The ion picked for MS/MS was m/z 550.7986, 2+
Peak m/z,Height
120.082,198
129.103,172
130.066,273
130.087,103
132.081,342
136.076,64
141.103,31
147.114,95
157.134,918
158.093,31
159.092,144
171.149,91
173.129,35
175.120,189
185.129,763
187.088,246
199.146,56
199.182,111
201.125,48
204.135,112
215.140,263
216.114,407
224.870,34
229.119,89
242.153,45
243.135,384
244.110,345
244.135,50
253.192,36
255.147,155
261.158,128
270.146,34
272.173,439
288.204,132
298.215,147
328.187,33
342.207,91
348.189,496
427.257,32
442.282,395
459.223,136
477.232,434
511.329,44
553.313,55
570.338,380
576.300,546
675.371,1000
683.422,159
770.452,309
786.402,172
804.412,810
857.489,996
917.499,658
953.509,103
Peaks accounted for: 158.093 y1-NH3 | 159.092 W immonium | 175.120 y1 | 216.114 a2 | 244.110 b2 | 255.147 y2-NH3 | 272.173 y2 | 442.282 y4 | 553.313 y5-NH3 | 570.338 y5 | 683.422 y6 | 770.452 y7 | 857.489 y8
Possible identities:
1. GWSSLQGIPR (99%)
Mods: none | Monoisotopic mass: 1099.5774 Da | Precursor error: +4.7 ppm | Matched intensity: 30% | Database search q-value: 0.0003 | Precursor neutral mass: 1099.583 Da | Residues the ladder does not order: G1-W2, G7-I8

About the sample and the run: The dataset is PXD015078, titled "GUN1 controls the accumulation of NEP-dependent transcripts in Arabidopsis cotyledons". Source organism: Arabidopsis thaliana. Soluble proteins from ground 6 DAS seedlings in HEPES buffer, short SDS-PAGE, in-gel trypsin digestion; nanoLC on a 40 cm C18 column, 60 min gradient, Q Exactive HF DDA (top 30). The sample: strain: Col-0; genotype: wild type; material: seedlings (cotyledons); treatment: none (no lincomycin); time: 6 days after sowing; extract: soluble protein fraction. The sample was digested using trypsin.